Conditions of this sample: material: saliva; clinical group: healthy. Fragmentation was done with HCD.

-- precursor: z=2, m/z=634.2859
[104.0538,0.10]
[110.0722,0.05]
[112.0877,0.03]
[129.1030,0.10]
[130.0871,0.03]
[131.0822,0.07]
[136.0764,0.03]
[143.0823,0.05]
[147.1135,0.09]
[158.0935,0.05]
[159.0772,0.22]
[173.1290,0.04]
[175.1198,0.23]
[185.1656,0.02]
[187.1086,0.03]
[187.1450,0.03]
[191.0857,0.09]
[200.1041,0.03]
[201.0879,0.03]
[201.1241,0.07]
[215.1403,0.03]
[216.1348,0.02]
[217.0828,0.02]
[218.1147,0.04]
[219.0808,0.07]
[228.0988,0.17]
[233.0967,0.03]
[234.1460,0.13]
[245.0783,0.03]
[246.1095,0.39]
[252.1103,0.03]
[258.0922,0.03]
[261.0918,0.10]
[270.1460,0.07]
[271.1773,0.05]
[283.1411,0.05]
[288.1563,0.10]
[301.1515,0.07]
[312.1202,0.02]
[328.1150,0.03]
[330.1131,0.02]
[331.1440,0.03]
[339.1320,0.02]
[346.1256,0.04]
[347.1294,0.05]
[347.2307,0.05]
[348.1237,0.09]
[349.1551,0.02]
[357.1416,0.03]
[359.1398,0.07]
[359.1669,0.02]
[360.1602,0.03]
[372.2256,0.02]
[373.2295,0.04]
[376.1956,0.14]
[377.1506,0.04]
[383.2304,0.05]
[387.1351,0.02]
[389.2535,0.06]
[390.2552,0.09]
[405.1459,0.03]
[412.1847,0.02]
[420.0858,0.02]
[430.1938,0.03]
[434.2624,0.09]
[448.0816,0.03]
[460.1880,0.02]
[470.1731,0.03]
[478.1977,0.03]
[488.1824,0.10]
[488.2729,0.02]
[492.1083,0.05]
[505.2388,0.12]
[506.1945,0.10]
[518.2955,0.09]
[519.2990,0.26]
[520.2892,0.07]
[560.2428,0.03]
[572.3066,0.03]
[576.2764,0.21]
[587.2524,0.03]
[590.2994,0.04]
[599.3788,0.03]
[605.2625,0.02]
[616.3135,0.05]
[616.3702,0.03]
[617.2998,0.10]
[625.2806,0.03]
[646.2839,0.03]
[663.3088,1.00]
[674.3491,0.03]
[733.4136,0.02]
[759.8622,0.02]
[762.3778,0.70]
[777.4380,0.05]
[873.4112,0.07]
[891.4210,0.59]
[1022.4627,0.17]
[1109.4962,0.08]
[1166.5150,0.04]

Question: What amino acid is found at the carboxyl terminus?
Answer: Arginine, symbol R.

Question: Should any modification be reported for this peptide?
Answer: No.

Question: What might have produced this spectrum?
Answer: TGSMEVSAESNR
Confidence: 0.99
Other candidates: none close

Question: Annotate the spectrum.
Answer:
y6	663.3088
y7	762.3778
y8	891.4210
b3	246.1095
y1	175.1198
b2	159.0772
y5	576.2764
b3-H2O	228.0988
y9	1022.4627
y3	376.1956
y4	505.2388
internal ME	261.0918
b5	506.1945
immonium M	104.0538
b5-H2O	488.1824
internal SME	348.1237
internal SM-CO	191.0857
y10	1109.4962
internal SM	219.0808
b4-H2O	359.1398
y8-H2O	873.4112
a2	131.0822
y1-NH3	158.0935
a3	218.1147
b4	377.1506
y11	1166.5150
internal ME-CO	233.0967
a5	478.1977
b6-H2O	587.2524
internal VS	187.1086
internal GSME	405.1459
p-H2O^2+	625.2806
internal MEV	360.1602
immonium R-NH3	112.0877
y6-NH3	646.2839
internal AE	201.0879
internal SME-H2O	330.1131
internal ES	217.0828
a4	349.1551
b6	605.2625
y3-NH3	359.1669

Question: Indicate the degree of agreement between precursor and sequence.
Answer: theoretical_mz=634.2828; error=+4.9 ppm.

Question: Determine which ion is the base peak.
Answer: That peak, m/z 663.3088, is y6: the last 6 residues (SAESNR), charge 1+.